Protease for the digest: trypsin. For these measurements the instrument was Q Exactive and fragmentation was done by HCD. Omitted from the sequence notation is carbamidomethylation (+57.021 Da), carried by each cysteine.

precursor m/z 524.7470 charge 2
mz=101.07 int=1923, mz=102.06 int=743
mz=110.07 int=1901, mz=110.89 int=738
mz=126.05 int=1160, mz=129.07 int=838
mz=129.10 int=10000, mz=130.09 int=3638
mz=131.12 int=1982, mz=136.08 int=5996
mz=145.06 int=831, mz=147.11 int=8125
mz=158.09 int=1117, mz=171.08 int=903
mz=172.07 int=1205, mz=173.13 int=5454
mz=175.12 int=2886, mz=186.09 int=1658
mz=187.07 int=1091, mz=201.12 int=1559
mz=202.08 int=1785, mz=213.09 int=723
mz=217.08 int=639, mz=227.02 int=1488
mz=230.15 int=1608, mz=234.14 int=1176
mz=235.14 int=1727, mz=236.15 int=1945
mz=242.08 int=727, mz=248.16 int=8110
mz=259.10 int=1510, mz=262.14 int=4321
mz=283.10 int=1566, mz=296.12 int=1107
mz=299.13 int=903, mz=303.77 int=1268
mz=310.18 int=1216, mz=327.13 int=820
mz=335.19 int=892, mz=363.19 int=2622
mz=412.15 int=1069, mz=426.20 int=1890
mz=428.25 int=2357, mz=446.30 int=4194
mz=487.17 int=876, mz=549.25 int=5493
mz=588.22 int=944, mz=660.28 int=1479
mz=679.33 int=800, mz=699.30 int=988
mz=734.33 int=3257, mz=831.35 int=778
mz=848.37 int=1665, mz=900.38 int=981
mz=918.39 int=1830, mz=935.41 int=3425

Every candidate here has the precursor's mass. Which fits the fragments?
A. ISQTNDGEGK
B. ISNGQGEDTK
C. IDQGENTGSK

B, ISNGQGEDTK. Number of matched b and y ions: 4 for A, 8 for B and 3 for C.

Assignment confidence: 0.99
Annotation: 101.07 Q immonium | 102.06 E immonium | 129.10 y1-H2O | 130.09 y1-NH3 | 147.11 y1 | 158.09 internal GQ-CO | 172.07 internal NG | 173.13 a2 | 186.09 internal GQ | 187.07 internal GE | 201.12 b2 | 202.08 internal SN | 217.08 internal DT | 230.15 y2-H2O | 248.16 y2 | 259.10 internal SNG | 363.19 y3 | 549.25 y5 | 660.28 y6-NH3 | 734.33 y7 | 831.35 y8-NH3 | 848.37 y8 | 918.39 y9-NH3 | 935.41 y9